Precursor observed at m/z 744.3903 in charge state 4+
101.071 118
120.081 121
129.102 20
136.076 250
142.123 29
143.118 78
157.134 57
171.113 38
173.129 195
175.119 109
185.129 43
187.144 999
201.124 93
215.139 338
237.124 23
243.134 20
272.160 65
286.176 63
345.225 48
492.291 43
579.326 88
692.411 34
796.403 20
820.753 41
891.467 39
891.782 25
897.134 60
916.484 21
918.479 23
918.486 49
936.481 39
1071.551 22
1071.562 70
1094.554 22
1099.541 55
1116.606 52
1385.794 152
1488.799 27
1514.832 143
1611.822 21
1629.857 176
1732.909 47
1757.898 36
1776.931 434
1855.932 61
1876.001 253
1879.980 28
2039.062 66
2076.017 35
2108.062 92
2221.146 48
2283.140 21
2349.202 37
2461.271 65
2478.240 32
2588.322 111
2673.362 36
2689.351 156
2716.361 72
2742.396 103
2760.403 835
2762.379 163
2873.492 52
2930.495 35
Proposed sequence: unknown
Precursor neutral mass: 2973.532 Da

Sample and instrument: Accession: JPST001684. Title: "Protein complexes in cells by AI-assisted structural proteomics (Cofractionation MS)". This sample is of Bacillus subtilis subsp. subtilis str. 168 origin. Conditions of this sample: strain: 168. The peptides result from digestion with trypsin. MS used: Q Exactive.